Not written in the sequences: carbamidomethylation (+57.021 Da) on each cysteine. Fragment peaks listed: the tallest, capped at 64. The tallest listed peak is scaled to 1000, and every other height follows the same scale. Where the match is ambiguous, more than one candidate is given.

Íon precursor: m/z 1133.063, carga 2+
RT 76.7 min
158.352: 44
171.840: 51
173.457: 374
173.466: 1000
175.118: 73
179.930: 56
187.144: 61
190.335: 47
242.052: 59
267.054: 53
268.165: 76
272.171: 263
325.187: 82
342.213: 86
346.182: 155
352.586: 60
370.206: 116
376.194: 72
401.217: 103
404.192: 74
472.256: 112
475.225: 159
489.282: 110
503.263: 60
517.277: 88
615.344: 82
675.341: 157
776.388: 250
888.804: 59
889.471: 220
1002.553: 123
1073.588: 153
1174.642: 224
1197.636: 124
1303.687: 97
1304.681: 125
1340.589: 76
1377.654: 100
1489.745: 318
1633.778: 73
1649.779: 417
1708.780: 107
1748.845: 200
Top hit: LGAGAFVCGEETALLTSIEGNR
Est. probability: 99%
Formula: C96H157N27O34S
Matched intensity: 45%
Marked peaks: 1649.779 [y15] | 1489.745 [b15] | 1174.642 [y11] | 889.471 [y8] | 1748.845 [y16] | 475.225 [y4] | 675.341 [y6] | 346.182 [y3] | 1073.588 [y10] | 1304.681 [y12 M+1] | 1002.553 [y9] | 370.206 [b5] | 489.282 [a6] | 1303.687 [y12] | 517.277 [b6] | 342.213 [a5] | 175.118 [y1]

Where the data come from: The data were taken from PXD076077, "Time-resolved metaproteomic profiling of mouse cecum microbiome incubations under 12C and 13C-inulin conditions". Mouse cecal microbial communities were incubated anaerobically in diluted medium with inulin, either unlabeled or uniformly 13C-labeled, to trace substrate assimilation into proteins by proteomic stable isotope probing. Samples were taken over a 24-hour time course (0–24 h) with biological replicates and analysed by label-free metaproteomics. Digestion protease: trypsin. The mass spectrometer used was Orbitrap Fusion, with HCD as the fragmentation method.